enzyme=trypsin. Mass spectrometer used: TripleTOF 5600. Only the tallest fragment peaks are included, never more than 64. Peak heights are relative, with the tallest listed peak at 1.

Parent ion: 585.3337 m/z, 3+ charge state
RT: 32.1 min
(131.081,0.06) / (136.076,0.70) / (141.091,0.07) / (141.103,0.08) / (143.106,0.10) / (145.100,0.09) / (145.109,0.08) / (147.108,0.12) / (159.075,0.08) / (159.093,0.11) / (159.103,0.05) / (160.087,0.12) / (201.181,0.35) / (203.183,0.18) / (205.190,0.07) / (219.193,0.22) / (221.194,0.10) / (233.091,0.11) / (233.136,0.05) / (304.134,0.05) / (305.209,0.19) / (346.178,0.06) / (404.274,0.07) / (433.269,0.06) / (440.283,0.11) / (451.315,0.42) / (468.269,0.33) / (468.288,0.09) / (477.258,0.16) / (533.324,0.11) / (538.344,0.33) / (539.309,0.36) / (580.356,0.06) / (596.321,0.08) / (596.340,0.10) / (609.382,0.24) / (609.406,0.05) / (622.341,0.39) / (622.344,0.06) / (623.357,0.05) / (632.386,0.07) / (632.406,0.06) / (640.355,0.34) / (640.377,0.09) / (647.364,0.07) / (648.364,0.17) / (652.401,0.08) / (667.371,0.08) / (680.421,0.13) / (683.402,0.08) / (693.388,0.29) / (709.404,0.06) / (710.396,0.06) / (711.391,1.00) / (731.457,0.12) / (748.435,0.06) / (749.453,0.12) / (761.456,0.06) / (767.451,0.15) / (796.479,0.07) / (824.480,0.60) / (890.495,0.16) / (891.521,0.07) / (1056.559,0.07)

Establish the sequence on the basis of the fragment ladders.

From precursor m/z 585.3337 and charge 3+, the neutral mass comes to 1752.979 Da.

The y series goes from the C-terminus, and its starting value is water plus a proton (19.018):
y1 451.315: +432.297 = K(+304.21)
y2 538.344: +87.029 = S
y3 609.382: +71.038 = A
y4 680.421: +71.039 = A
y5 767.451: +87.030 = S
From the last y ion to the whole peptide (MH+): 986.54 = a stretch of undetermined residues

b ladder (N-terminus first), start = proton (1.007):
b1 468.269: +467.262 = Y with the terminal +304.21
b2 539.309: +71.040 = A
b3 640.355: +101.046 = T
b4 711.391: +71.036 = A
b5 824.480: +113.089 = L/I

From b 824.480, y 767.451 and the neutral mass: 163.06 = Y

Peptide matched to the spectrum: [iTRAQ8plex]-YATALYSAASK[iTRAQ8plex], computed mass 1752.987 Da. The ladders do not distinguish L from I.

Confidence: near certain, 99%
Peaks accounted for:
131.081 SA-CO internal
136.076 Imm-Y
159.075 SA internal
305.209 tag ion
451.315 y1
468.269 b1
538.344 y2
539.309 b2
609.382 y3
622.344 b3-H2O
640.355 b3
680.421 y4
683.402 a4
693.388 b4-H2O
711.391 b4
767.451 y5
796.479 a5
824.480 b5
1056.559 b7-H2O